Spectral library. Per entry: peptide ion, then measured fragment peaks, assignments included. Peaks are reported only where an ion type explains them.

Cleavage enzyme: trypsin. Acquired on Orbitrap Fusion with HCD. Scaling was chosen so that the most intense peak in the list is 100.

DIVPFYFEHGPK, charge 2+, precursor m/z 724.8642
• 120.081 31 [Imm-F]
• 129.102 32 [y1-H2O]
• 130.086 9 [y1-NH3]
• 136.076 27 [Imm-Y]
• 147.112 21 [y1]
• 155.081 11 [internal-GP]
• 201.123 99 [a2]
• 217.133 29 [internal-PF-CO]
• 229.118 100 [b2]
• 245.128 22 [internal-PF]
• 301.186 8 [y3]
• 328.186 9 [b3]
• 438.246 19 [y4]
• 561.273 83 [y9^2]
• 610.808 8 [y10^2]
• 714.357 16 [y6]
• 877.420 44 [y7]
• 1024.487 22 [y8]
• 1121.540 92 [y9]
Confidence in the match: 95%

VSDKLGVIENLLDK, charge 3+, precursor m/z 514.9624
• 129.102 100 [y1-H2O]
• 130.086 35 [y1-NH3]
• 147.113 40 [y1]
• 159.113 27 [a2]
• 187.107 29 [b2]
• 244.129 15 [y2-H2O]
• 262.140 25 [y2]
• 342.202 15 [internal-VIE]
• 375.224 33 [y3]
• 430.229 16 [b4]
• 444.243 21 [internal-SDKL]
• 600.334 17 [b6]
• 602.352 23 [y5]
• 722.404 33 [y13^2]
• 731.391 32 [y6]
• 844.477 31 [y7]
• 1000.566 32 [y9]
• 1113.648 16 [y10]
Confidence in the match: 99%

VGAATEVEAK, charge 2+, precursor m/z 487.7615
• 129.066 4 [internal-GA]
• 129.102 37 [a2]
• 130.086 7 [y1-NH3]
• 143.082 4 [internal-AA]
• 147.113 20 [y1]
• 155.082 5 [internal-AT-H2O]
• 157.097 67 [b2]
• 173.092 4 [internal-AT]
• 200.103 4 [internal-GAA]
• 200.139 5 [a3]
• 201.123 11 [y2-NH3]
• 218.150 19 [y2]
• 226.119 6 [internal-AAT-H2O]
• 228.134 40 [b3]
• 229.119 7 [internal-EV]
• 231.098 8 [internal-TE]
• 244.129 6 [internal-AAT]
• 271.176 12 [a4]
• 299.171 5 [b4]
• 300.155 6 [internal-VEA]
• 329.182 14 [y3-H2O]
• 330.167 5 [y3-NH3]
• 347.192 16 [y3]
• 365.193 4 [y7-H2O^2]
• 400.711 8 [y8-H2O^2]
• 446.261 17 [y4]
• 459.207 5 [internal-TEVE]
• 529.263 5 [b6]
• 575.303 14 [y5]
• 676.351 53 [y6]
• 729.373 6 [y7-H2O]
• 747.389 44 [y7]
• 818.426 34 [y8]
• 857.433 7 [y9-H2O]
• 875.446 100 [y9]
Confidence in the match: 99%

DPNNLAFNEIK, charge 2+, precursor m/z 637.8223
• 120.081 36 [Imm-F]
• 129.102 68 [y1-H2O]
• 130.086 21 [y1-NH3]
• 147.113 51 [y1]
• 185.092 42 [a2]
• 213.087 29 [b2]
• 260.197 41 [y2]
• 424.146 25 [b4-NH3]
• 441.172 27 [b4]
• 554.256 34 [b5]
• 629.305 23 [precursor-NH3^2]
• 650.350 53 [y5]
• 721.387 100 [y6]
• 834.474 38 [y7]
• 948.511 39 [y8]
• 1062.560 16 [y9]
Confidence in the match: 99%